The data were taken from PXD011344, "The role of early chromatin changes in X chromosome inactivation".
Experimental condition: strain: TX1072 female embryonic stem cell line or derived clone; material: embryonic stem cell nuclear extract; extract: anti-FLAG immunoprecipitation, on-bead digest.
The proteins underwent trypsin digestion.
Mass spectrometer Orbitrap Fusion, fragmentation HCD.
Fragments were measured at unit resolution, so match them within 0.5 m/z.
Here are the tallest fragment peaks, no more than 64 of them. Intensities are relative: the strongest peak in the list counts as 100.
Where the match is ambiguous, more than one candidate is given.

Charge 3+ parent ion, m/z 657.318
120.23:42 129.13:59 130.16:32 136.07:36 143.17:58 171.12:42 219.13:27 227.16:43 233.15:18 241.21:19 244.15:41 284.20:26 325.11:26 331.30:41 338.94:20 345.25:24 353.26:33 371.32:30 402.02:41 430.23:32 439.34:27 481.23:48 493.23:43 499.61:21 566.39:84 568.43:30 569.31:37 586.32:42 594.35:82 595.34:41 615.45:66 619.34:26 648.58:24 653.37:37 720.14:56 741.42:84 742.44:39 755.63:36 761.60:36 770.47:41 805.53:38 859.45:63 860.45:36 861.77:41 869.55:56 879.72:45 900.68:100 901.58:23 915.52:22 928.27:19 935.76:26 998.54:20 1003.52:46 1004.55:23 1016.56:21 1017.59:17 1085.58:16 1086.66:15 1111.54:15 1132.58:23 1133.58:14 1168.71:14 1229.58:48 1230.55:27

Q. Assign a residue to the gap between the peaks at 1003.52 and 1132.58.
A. The two peaks differ by 129.06; this matches glutamate (E), residue mass 129.04.

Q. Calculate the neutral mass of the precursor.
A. 1968.932 Da, obtained as 3 × (m/z − 1.00728).

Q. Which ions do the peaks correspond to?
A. y7 at 859.45; y7^2 at 430.23; y9 at 1003.52; y10 at 1132.58; y11 at 1229.58; y11^2 at 615.45; b3 at 353.26; b4 at 481.23; b4^2 at 241.21; b5 at 594.35; b6 at 741.42; b6^2 at 371.32; b10 at 1111.54; b12^2 at 648.58; y1-H2O at 129.13; a3 at 325.11; F immonium at 120.23; b5 13C at 595.34; b6 13C at 742.44; y7 13C at 860.45; y9 13C at 1004.55; y10 13C at 1133.58; y11 13C at 1230.55

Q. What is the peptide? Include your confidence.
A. HSQQLFPEGSPSDQWVK 99%

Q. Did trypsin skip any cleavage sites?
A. None present.

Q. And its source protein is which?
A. m7GpppN-mRNA hydrolase (Dcp2, Q9CYC6), residues 275 to 291.